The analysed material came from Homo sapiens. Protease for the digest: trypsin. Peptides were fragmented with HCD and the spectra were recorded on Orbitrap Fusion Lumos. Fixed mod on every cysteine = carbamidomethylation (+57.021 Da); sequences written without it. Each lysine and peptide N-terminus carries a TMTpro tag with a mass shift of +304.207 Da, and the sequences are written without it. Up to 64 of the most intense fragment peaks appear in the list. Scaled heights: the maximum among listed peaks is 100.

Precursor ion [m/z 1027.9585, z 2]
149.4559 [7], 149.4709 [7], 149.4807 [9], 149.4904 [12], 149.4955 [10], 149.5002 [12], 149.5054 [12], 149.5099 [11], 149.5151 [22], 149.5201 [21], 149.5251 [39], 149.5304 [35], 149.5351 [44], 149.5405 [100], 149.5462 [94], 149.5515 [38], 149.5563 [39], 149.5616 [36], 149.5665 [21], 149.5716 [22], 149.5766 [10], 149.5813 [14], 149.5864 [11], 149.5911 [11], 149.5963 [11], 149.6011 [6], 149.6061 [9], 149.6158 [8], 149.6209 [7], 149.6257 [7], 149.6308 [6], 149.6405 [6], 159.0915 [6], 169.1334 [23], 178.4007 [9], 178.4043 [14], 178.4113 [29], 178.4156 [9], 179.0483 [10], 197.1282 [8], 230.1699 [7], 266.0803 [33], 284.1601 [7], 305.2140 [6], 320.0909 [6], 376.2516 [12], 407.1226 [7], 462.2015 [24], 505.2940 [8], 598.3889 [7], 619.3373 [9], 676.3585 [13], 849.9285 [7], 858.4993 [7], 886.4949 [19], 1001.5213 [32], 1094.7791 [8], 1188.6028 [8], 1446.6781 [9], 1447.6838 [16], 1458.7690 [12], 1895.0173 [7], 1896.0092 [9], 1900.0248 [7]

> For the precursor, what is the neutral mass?
The m/z less the proton mass (1.00728), all multiplied by 2, is 2053.902 Da.

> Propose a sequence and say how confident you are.
  AENGPIDWSGDM(ox)PVSC | 98%

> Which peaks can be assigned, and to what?
* 159.0915 = immonium W
* 179.0483 = y1
* 266.0803 = y2
* 305.2140 = tag ion
* 376.2516 = b1
* 462.2015 = y4
* 505.2940 = b2
* 619.3373 = b3
* 676.3585 = b4
* 858.4993 = a6
* 886.4949 = b6
* 1001.5213 = b7
* 1446.6781 = b11

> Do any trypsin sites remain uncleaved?
None were missed.

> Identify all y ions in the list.
y1, y2 and y4.

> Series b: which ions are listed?
b1, b2, b3, b4, b6, b7 and b11.

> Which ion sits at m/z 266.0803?
Identity of m/z 266.0803: y2 - the last 2 residues (SC), charge 1+.